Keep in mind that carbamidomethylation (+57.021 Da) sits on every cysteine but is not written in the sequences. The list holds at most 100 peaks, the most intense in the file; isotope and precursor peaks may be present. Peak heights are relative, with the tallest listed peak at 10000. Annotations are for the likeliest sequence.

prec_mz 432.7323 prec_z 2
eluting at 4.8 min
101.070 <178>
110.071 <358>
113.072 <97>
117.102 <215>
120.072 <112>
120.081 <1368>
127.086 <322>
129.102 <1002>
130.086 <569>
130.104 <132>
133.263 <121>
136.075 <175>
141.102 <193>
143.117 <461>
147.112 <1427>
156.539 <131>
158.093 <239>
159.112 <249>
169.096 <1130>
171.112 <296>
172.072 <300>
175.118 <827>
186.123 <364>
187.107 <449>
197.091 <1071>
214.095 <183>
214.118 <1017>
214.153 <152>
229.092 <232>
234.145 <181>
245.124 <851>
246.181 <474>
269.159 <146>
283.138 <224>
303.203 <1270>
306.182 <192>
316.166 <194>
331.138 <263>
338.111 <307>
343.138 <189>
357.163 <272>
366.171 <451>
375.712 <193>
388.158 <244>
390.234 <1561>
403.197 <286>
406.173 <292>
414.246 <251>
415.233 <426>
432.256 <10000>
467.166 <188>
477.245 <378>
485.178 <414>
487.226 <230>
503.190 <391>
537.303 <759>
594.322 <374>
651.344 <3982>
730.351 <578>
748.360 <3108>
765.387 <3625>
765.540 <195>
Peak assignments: 120.08 imm(F), 129.10 y1-H2O+, 130.09 y1-NH3+, 130.10 y1-H2O+ M+1, 147.11 y1+, 172.07 int(NG), 186.12 a2+, 187.11 y4-NH3++, 197.09 b2-NH3+, 214.12 b2+, 229.09 int(NGG), 246.18 y2+, 303.20 y3+, 390.23 y4+, 537.30 y5+, 594.32 y6+, 651.34 y7+, 748.36 y8-NH3+, 765.39 y8+
Possible identities:
- VNGGFSGVK, probability 0.99
Formula: C38H61N11O12 | Mass error: -0.1 ppm | Matched intensity: 50% | Bonds covered: 8 of 8 | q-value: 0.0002 | Precursor neutral mass: 863.450 Da | Residues whose order the peaks leave open: none

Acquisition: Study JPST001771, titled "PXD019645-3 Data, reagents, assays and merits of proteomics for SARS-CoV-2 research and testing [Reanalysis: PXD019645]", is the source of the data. Protease used: trypsin. These spectra were measured on Orbitrap Fusion Lumos.